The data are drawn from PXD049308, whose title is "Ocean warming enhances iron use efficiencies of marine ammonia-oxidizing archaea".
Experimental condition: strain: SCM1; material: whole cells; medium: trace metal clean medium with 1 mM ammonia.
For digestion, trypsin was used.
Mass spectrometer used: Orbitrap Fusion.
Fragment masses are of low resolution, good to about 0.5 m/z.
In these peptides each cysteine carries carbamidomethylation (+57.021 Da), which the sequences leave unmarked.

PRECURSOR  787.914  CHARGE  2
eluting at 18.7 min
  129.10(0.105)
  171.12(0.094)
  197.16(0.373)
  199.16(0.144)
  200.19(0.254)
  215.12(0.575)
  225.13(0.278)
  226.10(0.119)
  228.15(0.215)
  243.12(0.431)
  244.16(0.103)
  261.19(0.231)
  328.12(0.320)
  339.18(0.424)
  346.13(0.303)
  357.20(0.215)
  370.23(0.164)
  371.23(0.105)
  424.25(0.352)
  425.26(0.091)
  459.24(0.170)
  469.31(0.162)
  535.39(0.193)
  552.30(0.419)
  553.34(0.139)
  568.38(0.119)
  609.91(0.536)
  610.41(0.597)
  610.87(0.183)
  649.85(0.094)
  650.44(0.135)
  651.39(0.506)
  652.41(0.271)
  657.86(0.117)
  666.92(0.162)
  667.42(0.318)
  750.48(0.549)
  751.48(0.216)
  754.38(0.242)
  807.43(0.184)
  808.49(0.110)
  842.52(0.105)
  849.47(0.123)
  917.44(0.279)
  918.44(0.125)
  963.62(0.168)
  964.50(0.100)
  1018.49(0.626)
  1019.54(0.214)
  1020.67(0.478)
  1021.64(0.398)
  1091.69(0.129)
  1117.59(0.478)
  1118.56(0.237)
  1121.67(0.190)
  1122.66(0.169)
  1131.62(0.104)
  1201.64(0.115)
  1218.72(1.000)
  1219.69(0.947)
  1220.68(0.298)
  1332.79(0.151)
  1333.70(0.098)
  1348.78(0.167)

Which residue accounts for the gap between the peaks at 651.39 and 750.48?
The gap amounts to 99.09; the matching residue is valine (V) at residue mass 99.07.

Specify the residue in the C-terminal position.
K (lysine).

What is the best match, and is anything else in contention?
1) ELNPTGNVVVQYNK, secure, 99%

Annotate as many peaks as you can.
{"y(11)": 1218.72, "y(11) iso1": 1219.69, "a(2)": 215.12, "y(6)": 750.48, "y(11)++": 609.91, "y(5)": 651.39, "y(9)": 1020.67, "b(2)": 243.12, "b(3)-H2O": 339.18, "y(4)": 552.30, "y(3)": 424.25, "b(2)-H2O": 225.13, "y(5) iso1": 652.41, "y(2)": 261.19, "y(6) iso1": 751.48, "b(3)": 357.20, "y(10)": 1121.67, "b(8)-H2O": 807.43, "y(10) iso1": 1122.66, "y(8)": 963.62, "y(12)++": 666.92, "y(12)": 1332.79, "y(4) iso1": 553.34, "y(7)": 849.47, "y(11)-NH3": 1201.64, "b(8)-H2O iso1": 808.49, "y(1)-H2O": 129.10, "y(8) iso1": 964.50, "y(12) iso1": 1333.70, "y(3) iso1": 425.26}

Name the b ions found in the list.
b2 and b3.

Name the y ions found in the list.
y2, y3, y4, y5, y6, y7, y8, y9, y10, y11 and y12.

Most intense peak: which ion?
m/z 1218.72 is assigned as y(11), that is, the last 11 residues (PTGNVVVQYNK), charge 1+.

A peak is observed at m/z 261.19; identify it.
m/z 261.19: y(2), the last 2 residues (NK), charge 1+.